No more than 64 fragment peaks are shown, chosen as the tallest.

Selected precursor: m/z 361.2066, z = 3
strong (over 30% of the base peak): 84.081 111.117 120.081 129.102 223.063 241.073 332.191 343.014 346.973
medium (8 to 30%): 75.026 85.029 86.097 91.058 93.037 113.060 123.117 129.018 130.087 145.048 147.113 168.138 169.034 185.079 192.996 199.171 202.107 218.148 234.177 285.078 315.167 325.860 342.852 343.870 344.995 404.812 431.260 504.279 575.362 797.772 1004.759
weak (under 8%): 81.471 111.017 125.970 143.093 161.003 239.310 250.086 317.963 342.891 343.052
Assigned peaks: Imm-F 120.081, Imm-K-NH3 84.081, y_1-H2O 129.102, y_3 332.191, b_4 504.279, Imm-L/I 86.097, y_4 431.260, y_1 147.113, y_2 218.148, y_3-NH3 315.167, y_1-NH3 130.087
Assignment: KLFDFVNAK
Confidence: very high
Modified residues: none
Share of listed intensity explained: 35%
Bond coverage: 5 of 8
Protein match: FACT complex subunit SSRP1 (SSRP1, Q08945)
Species: Homo sapiens
Neutral mass: 1080.598 Da
Residues the ladder does not order: K1-D4

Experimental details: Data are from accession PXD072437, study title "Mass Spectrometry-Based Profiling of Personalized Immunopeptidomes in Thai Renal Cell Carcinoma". Sample origin: Homo sapiens. Sample details: material: kidney tumour tissue; clinical group: renal cell carcinoma; extract: HLA class I immunopeptides (W6/32 immunoprecipitation); fraction: 4. Proteolytic digestion was not part of the sample preparation. Acquisition instrument: Q Exactive HF.